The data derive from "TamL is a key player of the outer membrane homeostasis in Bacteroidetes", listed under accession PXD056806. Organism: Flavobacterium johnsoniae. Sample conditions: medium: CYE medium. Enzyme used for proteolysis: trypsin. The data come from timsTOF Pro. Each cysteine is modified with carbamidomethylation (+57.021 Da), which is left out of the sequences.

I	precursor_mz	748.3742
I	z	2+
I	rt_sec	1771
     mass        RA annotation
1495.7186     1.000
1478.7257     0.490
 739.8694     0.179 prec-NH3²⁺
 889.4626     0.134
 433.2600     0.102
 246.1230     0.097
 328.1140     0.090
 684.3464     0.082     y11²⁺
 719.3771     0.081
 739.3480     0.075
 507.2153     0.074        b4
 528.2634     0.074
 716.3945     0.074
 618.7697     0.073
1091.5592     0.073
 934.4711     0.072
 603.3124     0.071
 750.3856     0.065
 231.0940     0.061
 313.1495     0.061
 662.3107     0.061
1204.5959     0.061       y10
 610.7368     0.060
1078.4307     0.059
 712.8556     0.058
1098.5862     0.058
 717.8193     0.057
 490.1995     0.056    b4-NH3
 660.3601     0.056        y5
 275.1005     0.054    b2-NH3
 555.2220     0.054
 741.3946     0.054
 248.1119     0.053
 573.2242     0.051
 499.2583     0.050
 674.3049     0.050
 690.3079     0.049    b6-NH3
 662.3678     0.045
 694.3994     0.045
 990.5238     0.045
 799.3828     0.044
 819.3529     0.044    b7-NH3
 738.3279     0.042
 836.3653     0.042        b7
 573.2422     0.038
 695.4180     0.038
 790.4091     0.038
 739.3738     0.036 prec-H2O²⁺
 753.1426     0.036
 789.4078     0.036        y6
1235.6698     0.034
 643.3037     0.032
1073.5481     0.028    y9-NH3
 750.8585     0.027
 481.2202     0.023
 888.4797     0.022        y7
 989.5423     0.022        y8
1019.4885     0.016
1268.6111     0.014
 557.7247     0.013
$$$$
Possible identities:
  QYNTTVEDLEKR [0.99]
Mods: none | Calculated mass: 1494.7314 Da | Precursor mass error: +1.6 ppm | Share of listed intensity explained: 18% | Cleavages seen: 6 of 11 | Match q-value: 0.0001 | Neutral mass: 1494.734 Da | Order not shown by the fragments: N3-T4, D8-R12